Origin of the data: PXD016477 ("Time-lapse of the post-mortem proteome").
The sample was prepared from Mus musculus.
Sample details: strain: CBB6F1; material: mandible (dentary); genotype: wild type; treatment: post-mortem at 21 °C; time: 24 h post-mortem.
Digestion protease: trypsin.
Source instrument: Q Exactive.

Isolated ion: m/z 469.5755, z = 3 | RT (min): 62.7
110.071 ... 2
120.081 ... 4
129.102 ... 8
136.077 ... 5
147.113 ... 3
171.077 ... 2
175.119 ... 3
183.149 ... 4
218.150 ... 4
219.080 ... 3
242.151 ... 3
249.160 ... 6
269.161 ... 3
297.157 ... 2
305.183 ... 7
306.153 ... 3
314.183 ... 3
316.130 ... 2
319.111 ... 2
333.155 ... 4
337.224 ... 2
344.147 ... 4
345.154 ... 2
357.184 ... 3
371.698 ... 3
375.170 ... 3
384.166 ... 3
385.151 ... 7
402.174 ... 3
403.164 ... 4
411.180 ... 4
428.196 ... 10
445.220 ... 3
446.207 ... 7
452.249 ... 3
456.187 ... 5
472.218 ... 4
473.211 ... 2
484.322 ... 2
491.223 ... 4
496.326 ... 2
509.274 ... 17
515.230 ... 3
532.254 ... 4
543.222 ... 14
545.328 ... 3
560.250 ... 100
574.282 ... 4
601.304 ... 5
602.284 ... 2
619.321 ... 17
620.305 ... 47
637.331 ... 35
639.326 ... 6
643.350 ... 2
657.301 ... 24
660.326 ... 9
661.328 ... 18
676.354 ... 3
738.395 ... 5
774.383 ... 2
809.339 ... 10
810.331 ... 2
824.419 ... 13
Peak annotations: y1 +K = 147.11, y2 +A = 218.15, y3 +S = 305.18, y4 +F = 452.25, y5 +G = 509.27, y6 +Q = 637.33, b3 +DMK = 375.17, b4 +A = 446.21, b5 +N = 560.25, b6 +P = 657.30, y1-18 = 129.10, y6-18 = 619.32, y6-17 = 620.31, b4-18 = 428.20, b5-17 = 543.22, a2 = 219.08, a5 = 532.25, internal IQ = 242.15, internal KAN = 314.18, internal QGF = 333.16, internal MKAN = 445.22, F immonium = 120.08
Interpretation: DMKANPIQGFSAK [99%]
Precursor error: +1.6 ppm; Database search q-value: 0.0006; From protein: Cytochrome c oxidase subunit 4 isoform 1, mitochondrial (Cox4i1, P19783); Location: 147-159; Species: Mus musculus; Cleavage: one end was not made by the enzyme